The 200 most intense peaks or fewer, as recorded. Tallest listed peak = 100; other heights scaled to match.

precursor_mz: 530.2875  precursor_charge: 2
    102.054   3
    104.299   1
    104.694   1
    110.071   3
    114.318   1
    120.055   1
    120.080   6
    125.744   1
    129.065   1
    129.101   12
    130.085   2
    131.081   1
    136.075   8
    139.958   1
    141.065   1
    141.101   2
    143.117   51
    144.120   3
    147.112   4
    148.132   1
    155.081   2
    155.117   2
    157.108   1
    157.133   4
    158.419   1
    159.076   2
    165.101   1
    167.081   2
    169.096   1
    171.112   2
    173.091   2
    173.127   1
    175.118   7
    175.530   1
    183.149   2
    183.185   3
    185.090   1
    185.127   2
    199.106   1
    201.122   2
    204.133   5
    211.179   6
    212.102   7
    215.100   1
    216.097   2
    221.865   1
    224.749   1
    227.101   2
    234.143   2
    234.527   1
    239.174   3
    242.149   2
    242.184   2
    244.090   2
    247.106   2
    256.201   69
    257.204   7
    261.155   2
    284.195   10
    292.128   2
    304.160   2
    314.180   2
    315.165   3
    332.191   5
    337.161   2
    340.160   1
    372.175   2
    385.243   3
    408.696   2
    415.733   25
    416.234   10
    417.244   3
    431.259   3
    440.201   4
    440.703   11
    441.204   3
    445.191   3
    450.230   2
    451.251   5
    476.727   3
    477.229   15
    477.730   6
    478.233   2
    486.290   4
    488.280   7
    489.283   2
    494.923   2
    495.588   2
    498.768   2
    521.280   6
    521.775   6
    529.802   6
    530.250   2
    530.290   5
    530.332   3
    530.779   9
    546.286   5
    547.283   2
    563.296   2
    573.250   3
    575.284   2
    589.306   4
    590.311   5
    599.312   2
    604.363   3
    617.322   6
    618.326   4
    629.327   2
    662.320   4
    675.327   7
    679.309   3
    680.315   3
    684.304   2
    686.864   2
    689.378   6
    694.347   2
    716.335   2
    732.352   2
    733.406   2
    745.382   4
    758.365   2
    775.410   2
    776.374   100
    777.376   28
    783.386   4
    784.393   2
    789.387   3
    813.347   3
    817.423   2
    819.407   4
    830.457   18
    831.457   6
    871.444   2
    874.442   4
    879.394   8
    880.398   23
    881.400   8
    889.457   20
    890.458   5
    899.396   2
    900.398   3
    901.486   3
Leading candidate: [Carbamidomethyl]-LITEDVQGK
How sure: 0.85
Mods: carbamidomethylation on the N-terminus | Error: -0.3 ppm | Share of listed intensity explained: 47% | Backbone bonds with an ion: 8 of 8 | Protein's organism: Homo sapiens | Observed mass: 1058.560 Da
Identified fragments: 102.054 (immonium E) | 129.101 (y_1-H2O) | 130.085 (y_1-NH3) | 143.117 (a_1) | 144.120 (a_1 13C) | 147.112 (y_1) | 171.112 (b_1) | 204.133 (y_2) | 215.100 (DV internal) | 256.201 (a_2) | 257.204 (a_2 13C) | 284.195 (b_2) | 314.180 (y_3-H2O) | 315.165 (y_3-NH3) | 332.191 (y_3) | 385.243 (b_3) | 431.259 (y_4) | 445.191 (TEDV internal) | 521.280 (precursor-H2O(2+)) | 546.286 (y_5) | 675.327 (y_6) | 758.365 (y_7-H2O) | 776.374 (y_7) | 777.376 (y_7 13C) | 871.444 (y_8-H2O) | 889.457 (y_8) | 890.458 (y_8 13C)

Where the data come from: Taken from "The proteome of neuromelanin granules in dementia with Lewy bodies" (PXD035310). The sample under study is from Homo sapiens. Exploratory study of the proteome of neuromelanin granules and the surrounding substantia nigra tissue, isolated by laser microdissection from post-mortem brains of dementia with Lewy bodies cases and healthy controls. Global label-free data-dependent proteomics was validated by targeted parallel reaction monitoring. enzyme=trypsin. Tandem mass spectra were obtained on Orbitrap Fusion Lumos by means of HCD fragmentation.